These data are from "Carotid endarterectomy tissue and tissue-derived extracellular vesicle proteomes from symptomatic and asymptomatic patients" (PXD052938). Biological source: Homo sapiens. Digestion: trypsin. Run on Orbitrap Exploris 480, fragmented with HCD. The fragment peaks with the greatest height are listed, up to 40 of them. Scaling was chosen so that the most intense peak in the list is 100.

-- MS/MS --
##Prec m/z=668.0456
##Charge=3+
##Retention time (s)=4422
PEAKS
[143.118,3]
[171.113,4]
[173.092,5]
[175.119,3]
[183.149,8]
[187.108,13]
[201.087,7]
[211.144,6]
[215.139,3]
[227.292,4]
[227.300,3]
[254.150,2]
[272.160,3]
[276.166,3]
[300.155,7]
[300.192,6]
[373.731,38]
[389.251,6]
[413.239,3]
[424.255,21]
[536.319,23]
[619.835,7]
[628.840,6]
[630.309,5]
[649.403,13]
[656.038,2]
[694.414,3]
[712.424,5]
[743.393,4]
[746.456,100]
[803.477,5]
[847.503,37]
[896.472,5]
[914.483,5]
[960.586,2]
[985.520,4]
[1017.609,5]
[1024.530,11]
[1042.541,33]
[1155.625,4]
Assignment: EAVLK[Carboxymethyl]LSDAGITPLFLTR (leaning, 75%) or none of these (doubtful, 25%)
Observed mass: 2001.115 Da
Identified fragments: int. AV-CO = 143.118 | int. AV = 171.113 | a2+ = 173.092 | y1+ = 175.119 | int. PL-CO = 183.149 | b2+ = 201.087 | int. PL = 211.144 | int. IT = 215.139 | a3+ = 272.160 | y2+ = 276.166 | b3+ = 300.155 | int. LK[Carboxymethyl] = 300.192 | y6++ = 373.731 | y3+ = 389.251 | b4+ = 413.239 | y7++ = 424.255 | y4+ = 536.319 | b12-H2O++ = 619.835 | b12++ = 628.840 | y5+ = 649.403 | b6-H2O+ = 694.414 | b6+ = 712.424 | y6+ = 746.456 | y7+ = 847.503 | b8-H2O+ = 896.472 | b8+ = 914.483 | y8+ = 960.586 | b9+ = 985.520 | y9+ = 1017.609 | b10-H2O+ = 1024.530 | b10+ = 1042.541 | b11+ = 1155.625